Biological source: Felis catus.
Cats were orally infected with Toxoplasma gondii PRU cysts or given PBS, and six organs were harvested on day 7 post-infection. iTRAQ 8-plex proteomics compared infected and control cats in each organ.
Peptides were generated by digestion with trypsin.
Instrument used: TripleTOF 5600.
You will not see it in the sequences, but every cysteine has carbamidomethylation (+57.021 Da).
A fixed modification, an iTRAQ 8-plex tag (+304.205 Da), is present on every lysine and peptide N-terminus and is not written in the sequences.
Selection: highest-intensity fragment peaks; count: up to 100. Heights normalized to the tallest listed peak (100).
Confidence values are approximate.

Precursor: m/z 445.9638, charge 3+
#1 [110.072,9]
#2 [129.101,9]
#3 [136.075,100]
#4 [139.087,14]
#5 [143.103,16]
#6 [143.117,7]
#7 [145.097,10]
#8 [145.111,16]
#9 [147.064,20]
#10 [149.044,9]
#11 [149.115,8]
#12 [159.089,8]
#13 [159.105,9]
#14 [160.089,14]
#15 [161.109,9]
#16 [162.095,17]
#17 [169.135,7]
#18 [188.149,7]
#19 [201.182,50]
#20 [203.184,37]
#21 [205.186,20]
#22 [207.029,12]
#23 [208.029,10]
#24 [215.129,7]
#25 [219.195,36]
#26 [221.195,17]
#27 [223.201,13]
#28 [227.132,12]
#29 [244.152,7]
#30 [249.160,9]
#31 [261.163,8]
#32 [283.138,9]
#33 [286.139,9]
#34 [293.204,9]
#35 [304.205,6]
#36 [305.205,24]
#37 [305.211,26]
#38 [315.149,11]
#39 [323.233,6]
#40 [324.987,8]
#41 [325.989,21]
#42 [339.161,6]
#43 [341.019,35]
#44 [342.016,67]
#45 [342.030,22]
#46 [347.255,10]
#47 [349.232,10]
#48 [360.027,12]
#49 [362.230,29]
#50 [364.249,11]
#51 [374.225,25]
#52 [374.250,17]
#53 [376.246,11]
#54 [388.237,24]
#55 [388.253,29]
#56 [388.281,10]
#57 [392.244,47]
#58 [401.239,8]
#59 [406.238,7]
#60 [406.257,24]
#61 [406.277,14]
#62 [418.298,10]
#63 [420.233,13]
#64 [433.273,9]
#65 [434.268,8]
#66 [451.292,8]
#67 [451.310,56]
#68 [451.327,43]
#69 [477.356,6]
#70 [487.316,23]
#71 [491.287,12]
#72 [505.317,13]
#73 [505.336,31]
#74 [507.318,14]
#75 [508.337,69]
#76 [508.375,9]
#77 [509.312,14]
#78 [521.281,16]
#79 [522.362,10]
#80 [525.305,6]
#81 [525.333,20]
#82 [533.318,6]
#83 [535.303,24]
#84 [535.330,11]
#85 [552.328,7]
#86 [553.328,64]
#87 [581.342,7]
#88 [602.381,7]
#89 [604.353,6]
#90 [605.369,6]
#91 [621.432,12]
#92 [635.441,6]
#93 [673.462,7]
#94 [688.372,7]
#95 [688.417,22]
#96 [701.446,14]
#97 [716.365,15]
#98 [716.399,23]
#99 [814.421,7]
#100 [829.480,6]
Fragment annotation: y(1)+ (451.310) | y(2)+ (522.362) | y(3)+ (635.441) | b(1)+ (392.244) | b(2)+ (505.336) | b(3)+ (602.381) | b(4)+ (701.446) | b(2)-H2O+ (487.316) | a(1)+ (364.249) | cleaved tag (305.211)
Proposed sequence: SIPVLAK - 90%
Molecular formula: C48[13C]14H110N14[15N]2O15; Theoretical neutral mass: 1334.8747 Da; Precursor mass error: -3.8 ppm; Matched intensity: 13%; Cleavages seen: 6 of 6; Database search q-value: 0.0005; Observed mass: 1334.870 Da